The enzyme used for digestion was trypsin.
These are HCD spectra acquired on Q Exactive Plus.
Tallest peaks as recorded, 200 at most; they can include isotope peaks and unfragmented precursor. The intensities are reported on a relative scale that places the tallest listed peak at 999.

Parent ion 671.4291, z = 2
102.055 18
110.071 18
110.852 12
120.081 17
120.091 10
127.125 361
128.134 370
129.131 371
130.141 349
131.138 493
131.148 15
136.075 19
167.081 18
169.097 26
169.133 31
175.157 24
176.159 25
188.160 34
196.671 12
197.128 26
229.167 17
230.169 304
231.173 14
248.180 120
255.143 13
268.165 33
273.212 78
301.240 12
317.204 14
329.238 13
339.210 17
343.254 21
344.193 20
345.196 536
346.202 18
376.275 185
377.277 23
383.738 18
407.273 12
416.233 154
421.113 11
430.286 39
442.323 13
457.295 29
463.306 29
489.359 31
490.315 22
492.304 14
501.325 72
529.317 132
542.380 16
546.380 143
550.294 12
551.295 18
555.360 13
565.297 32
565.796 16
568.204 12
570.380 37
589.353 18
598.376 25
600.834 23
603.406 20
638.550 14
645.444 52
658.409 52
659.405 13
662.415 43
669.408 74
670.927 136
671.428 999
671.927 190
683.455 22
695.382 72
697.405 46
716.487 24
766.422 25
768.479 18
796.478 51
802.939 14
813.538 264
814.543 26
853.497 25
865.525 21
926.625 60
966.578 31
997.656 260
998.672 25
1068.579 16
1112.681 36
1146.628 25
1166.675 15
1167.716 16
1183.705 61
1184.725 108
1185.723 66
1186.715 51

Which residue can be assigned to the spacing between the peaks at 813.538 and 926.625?
The residue mass of leucine or isoleucine (L/I) is 113.084, which matches the gap of 113.087.

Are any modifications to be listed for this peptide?
Yes. Modification(s): a TMT 6/10/11-plex tag on the N-terminus and a TMT 6/10/11-plex tag on K8.

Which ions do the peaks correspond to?
reporter at 127.125, reporter at 128.134, reporter at 129.131, reporter at 130.141, reporter at 131.138, reporter at 131.148, intact tag at 230.169, intact tag iso1 at 231.173, a1 at 317.204, b1 at 345.196, b1 iso1 at 346.202, y1 at 376.275, y1 iso1 at 377.277, y5²⁺ at 407.273, b2 at 416.233, y2 at 489.359, a3 at 501.325, b3 at 529.317, precursor²⁺ at 671.428, precursor²⁺ iso1 at 671.927, y5 at 813.538, y5 iso1 at 814.543, b6 at 853.497, y6 at 926.625, b7 at 966.578, y7 at 997.656

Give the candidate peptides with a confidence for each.
(+229.16)-DALVQPLK(+229.16)
Posterior probability: 90%
Probable co-eluting peptide: (+229.16)-SLPAAPVPSPVAPAPAPSR/3 at m/z 671.06, with b2 at 430.286, b4 at 598.376, b5 at 669.408, y7 at 695.382, y8 at 766.422, y12 at 1146.628